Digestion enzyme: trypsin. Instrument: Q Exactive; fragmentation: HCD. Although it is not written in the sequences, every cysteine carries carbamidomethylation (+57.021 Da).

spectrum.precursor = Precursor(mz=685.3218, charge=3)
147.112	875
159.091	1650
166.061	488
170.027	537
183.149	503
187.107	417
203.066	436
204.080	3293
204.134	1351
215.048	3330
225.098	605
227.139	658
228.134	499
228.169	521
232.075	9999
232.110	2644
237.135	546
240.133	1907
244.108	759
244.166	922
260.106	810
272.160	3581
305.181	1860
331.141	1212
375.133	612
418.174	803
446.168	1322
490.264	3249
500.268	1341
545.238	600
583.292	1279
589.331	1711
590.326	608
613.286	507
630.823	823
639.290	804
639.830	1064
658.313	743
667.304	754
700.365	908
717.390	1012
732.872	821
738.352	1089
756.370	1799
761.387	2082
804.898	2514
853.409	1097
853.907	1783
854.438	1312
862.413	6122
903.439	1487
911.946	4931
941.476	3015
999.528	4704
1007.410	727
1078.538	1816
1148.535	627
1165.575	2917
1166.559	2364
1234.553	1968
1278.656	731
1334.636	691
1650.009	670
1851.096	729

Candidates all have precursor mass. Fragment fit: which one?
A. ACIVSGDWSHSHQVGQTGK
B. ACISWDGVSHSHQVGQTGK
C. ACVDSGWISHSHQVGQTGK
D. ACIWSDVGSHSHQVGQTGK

C, which is ACVDSGWISHSHQVGQTGK.

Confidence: firm, 99%
Fragment annotation: 147.112: y1, 204.134: y2, 305.181: y3, 490.264: y5, 589.331: y6, 717.390: y7, 854.438: y8, 941.476: y9, 1078.538: y10, 1165.575: y11, 583.292: y11²⁺, 1278.656: y12, 639.830: y12²⁺, 732.872: y13²⁺, 761.387: y14²⁺, 804.898: y15²⁺, 862.413: y16²⁺, 911.946: y17²⁺, 232.075: b2, 331.141: b3, 446.168: b4, 187.107: y2-NH3, 700.365: y7-NH3, 1148.535: y11-NH3, 630.823: y12-H2O²⁺, 853.409: y16-H2O²⁺, 853.907: y16-NH3²⁺, 903.439: y17-NH3²⁺, 204.080: a2, 418.174: a4, 203.066: internal DS, 225.098: internal SH, 228.134: internal QV, 232.110: internal CV-CO, 244.108: internal GW, 260.106: internal CV, 375.133: internal CVD, 159.091: imm. W